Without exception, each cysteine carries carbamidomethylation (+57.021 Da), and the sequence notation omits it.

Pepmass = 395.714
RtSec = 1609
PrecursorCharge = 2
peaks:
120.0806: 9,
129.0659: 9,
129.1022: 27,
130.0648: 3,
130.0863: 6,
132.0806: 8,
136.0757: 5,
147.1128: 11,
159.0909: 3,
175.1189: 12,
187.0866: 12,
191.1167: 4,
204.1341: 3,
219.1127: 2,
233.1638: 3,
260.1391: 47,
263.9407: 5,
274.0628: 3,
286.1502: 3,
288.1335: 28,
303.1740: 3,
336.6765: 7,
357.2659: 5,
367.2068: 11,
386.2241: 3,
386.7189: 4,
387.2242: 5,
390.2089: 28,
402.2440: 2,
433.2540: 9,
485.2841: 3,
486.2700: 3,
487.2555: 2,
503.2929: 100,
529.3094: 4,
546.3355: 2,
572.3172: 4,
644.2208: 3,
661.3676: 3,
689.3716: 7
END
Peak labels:
| m/z | ion |
|---|---|
| 175.1189 | y1 +R |
| 303.1740 | y2 +Q |
| 390.2089 | y3 +S |
| 503.2929 | y4 +L |
| 689.3716 | y5 +W |
| 288.1335 | b2 +TW |
| 286.1502 | y2-NH3 |
| 485.2841 | y4-H2O |
| 486.2700 | y4-NH3 |
| 336.6765 | y5-NH3 2+ |
| 260.1391 | a2 |
| 159.0909 | imm(W) |
Best match: TWLSQR
Reliability: very high, 99%
Modifications: none | Calculated mass: 789.4133 Da | Explained intensity: 59% | Cleavages seen: 5 of 5 | Measured neutral mass: 789.413 Da

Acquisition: Fragmentation method: HCD. Origin: chemical peptide synthesis.